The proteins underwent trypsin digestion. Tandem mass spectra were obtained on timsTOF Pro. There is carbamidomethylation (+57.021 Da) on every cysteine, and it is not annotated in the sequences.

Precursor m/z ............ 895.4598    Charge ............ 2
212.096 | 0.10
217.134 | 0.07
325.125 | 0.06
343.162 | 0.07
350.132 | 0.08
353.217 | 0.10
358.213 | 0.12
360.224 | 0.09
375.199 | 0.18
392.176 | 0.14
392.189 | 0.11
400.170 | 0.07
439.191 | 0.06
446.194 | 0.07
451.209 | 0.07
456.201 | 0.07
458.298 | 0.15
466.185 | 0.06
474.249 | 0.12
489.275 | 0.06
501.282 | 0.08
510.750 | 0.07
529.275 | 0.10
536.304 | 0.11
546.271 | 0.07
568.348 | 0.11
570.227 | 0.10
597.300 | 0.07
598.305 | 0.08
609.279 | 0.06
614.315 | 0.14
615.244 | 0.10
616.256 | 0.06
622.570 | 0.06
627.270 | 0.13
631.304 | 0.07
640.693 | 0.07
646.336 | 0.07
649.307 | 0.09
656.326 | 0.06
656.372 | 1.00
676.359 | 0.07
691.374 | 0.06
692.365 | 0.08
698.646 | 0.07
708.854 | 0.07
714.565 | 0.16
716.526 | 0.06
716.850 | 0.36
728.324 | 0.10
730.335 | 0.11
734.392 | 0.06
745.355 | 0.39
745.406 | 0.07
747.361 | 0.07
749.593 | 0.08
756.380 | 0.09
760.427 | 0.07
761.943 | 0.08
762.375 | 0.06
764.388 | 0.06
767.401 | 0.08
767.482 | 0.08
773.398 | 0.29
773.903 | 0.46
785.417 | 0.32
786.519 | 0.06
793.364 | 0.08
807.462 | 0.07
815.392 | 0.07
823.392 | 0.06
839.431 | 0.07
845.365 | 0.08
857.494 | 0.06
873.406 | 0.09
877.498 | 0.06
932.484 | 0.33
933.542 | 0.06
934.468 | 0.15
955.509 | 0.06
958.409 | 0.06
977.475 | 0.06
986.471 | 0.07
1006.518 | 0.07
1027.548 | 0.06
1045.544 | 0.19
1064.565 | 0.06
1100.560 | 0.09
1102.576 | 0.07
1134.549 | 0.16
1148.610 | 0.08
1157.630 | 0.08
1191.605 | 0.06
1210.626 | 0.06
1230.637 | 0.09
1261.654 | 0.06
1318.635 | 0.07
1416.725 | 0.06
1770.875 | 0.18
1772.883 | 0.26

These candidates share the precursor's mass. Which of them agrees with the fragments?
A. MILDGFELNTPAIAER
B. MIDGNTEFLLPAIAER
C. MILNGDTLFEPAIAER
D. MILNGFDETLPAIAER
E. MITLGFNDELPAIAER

C - MILNGDTLFEPAIAER. Looking at matched b and y ions, we get 6 for A, 4 for B, 11 for C, 9 for D and 4 for E.

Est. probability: 99%
Peak labels:
y6: 656.37
y14^2+ isotope: 773.90
b7: 745.36
y13^2+: 716.85
y8: 932.48
y7: 785.42
y14^2+: 773.40
y3: 375.20
b10: 1134.55
b6-NH3: 627.27
b3: 358.21
PAIA internal: 353.22
b7-NH3: 728.32
b5: 529.28
y7-H2O: 767.40
a5: 501.28
a2: 217.13
y9-H2O: 1027.55
y11: 1261.65
y14-H2O^2+: 764.39